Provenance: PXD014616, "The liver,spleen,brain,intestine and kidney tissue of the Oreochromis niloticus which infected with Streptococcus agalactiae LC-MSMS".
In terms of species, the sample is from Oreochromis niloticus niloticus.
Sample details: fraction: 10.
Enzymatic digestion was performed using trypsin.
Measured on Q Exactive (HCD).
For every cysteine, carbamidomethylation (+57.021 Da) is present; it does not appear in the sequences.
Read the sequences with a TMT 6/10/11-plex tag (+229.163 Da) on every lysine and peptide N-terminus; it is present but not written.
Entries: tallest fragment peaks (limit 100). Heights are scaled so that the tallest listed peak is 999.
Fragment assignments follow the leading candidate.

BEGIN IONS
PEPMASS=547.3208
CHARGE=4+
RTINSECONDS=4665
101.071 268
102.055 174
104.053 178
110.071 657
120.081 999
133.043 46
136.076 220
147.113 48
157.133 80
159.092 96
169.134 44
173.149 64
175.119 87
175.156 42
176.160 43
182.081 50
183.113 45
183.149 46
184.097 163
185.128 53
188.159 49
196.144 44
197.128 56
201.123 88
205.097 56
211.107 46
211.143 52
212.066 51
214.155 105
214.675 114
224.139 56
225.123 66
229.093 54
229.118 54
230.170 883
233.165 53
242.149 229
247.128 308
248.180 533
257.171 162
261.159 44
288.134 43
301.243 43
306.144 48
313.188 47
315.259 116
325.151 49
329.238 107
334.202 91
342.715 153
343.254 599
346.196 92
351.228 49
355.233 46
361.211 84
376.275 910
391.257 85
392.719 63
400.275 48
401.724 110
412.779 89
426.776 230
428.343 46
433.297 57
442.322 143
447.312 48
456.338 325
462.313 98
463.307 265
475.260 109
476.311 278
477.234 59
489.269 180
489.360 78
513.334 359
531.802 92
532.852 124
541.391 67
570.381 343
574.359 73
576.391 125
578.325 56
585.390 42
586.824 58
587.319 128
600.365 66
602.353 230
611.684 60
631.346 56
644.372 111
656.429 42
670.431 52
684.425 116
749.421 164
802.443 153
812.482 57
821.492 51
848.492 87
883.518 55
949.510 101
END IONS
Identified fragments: 376.28 y1 +K | 513.33 y2 +H | 257.17 y2^2+ | 644.37 y3 +M | 802.44 y5 +GT | 401.72 y5^2+ | 949.51 y6 +F | 475.26 y6^2+ | 531.80 y7^2+ +L | 343.25 b1 +L | 456.34 b2 +I | 570.38 b3 +N | 684.43 b4 +N | 812.48 b5 +Q | 883.52 b6 +A | 392.72 y5-H2O^2+ | 586.82 y8-H2O^2+ | 587.32 y8-NH3^2+ | 315.26 a1 | 428.34 a2 | 656.43 a4 | 157.13 internal AL-CO | 185.13 internal AL | 205.10 internal FG | 214.16 internal LQ-CO | 229.09 internal NN | 233.17 internal LF-CO | 242.15 internal LQ | 261.16 internal LF | 288.13 internal FGT-H2O | 306.14 internal FGT | 313.19 internal QAL | 355.23 internal LQL | 101.07 immonium Q | 104.05 immonium M | 110.07 immonium H | 120.08 immonium F | 230.17 tag ion
Best hit: LINNQALQLFGTMHK
Reliability: 99%
Modified residues: only the fixed ones; Monoisotopic mass: 2185.2447 Da; Matched intensity: 56%; Species: Oreochromis niloticus; Precursor neutral mass: 2185.254 Da; Stretches of unproven order: L7-Q8, G11-T12